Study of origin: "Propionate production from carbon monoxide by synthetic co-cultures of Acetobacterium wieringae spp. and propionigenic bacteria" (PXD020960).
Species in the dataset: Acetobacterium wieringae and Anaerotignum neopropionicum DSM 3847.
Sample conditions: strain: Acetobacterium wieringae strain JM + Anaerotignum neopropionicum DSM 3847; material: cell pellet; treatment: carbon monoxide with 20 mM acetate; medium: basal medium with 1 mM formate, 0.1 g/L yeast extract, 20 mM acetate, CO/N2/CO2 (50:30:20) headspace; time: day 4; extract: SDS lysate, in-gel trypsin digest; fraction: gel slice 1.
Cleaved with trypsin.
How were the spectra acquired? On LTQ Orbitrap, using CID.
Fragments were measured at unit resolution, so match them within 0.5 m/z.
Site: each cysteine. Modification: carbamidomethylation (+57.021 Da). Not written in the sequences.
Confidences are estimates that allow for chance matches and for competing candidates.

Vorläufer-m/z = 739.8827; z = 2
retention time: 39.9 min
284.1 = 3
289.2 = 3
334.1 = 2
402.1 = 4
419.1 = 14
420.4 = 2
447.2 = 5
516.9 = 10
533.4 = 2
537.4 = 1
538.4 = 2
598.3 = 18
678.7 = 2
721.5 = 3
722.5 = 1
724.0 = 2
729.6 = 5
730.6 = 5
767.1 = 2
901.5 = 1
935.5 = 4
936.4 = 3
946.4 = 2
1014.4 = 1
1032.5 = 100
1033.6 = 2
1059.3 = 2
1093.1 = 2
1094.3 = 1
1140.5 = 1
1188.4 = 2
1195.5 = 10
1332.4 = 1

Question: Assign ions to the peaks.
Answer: 420.4 = y_4; 935.5 = y_8; 1032.5 = y_9 +P; 516.9 = y_9²⁺; 1195.5 = y_10 +Y; 598.3 = y_10²⁺; 284.1 = b_3 +LGL; 447.2 = b_4 +Y; 946.4 = b_8; 402.1 = y_4-H2O; 419.1 = a_4; 936.4 = y_8 13C; 1033.6 = y_9 13C

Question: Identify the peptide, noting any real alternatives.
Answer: LGLYPCELLEGSK, firm, 99%